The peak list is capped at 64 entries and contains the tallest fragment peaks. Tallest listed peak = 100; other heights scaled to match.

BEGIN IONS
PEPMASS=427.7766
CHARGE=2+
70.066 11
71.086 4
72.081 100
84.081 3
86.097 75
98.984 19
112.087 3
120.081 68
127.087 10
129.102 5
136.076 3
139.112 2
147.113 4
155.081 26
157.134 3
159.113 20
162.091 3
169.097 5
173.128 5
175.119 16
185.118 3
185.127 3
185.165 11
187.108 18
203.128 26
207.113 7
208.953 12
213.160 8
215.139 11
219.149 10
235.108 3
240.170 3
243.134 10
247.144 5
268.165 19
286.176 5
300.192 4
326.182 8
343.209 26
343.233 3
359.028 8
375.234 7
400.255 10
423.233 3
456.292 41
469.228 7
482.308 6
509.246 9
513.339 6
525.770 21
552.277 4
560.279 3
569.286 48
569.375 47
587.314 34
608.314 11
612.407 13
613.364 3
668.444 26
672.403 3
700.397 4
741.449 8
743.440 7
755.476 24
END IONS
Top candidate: VSVILPAR - 99%
Mods: none
Formula: C39H71N11O10
Precursor error: +0.1 ppm
Bond coverage: 6 of 7
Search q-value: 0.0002
Precursor neutral mass: 853.539 Da
Order not fixed by the main ion series: P6-A7
Peaks accounted for: 70.066 = immonium P; 72.081 = immonium V; 86.097 = immonium L/I; 112.087 = immonium R-NH3; 159.113 = a2; 169.097 = b2-H2O; 175.119 = y1; 185.165 = internal-VI-CO; 187.108 = b2; 213.160 = internal-VI; 268.165 = b3-H2O; 286.176 = b3; 300.192 = internal-SVI; 326.182 = y3-NH3; 343.209 = y3; 456.292 = y4; 569.375 = y5; 668.444 = y6; 755.476 = y7

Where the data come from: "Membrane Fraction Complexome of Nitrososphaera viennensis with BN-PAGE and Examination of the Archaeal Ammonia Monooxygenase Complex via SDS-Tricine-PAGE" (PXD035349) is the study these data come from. The origin of the sample is Nitrososphaera viennensis EN76. Enzymatic digestion was performed using trypsin. What were the spectra measured on? Q Exactive HF. Multiply charged fragments may be listed at their singly charged m/z, since the data were charge-deconvoluted.